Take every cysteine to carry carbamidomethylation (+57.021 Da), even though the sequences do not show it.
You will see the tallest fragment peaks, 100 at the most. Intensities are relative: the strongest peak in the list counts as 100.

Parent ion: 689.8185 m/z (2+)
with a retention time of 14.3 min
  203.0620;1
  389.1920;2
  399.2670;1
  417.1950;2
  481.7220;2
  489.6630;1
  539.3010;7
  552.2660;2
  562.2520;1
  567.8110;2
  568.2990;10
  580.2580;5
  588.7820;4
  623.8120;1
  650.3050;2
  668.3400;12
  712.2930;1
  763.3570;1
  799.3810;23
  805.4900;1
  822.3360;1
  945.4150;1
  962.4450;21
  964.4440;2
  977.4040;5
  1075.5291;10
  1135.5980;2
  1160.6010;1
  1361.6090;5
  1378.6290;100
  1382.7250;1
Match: SDTLYMEHVQR
Certainty: high, 99%
Close rivals: none
PTMs: none; Matched intensity: 83%; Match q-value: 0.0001; Protein match: AAA+ ATPase domain-containing protein (PDIGIT_LOCUS5910, A0A9W4UD95); Residues: 637-647; Taxon: Periconia digitata; Precursor neutral mass: 1377.622 Da; Order taken from the database: S1-D2, V9-R11
Ions assigned:
ion	m/z
b2	203.0620
b4	417.1950
y7²⁺	481.7220
y4	539.3010
a5	552.2660
b5-H2O	562.2520
b5	580.2580
y5	668.3400
y6	799.3810
b7-H2O	822.3360
y7-NH3	945.4150
y7	962.4450
b8	977.4040
y8	1075.5291
precursor	1378.6290

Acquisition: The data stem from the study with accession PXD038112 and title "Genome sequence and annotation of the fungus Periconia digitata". Material from Periconia digitata was analysed. Sample conditions: strain: Y3 (CNCM I-4278); material: mycelium. The proteins had been digested by trypsin. Instrument for these spectra: timsTOF Pro.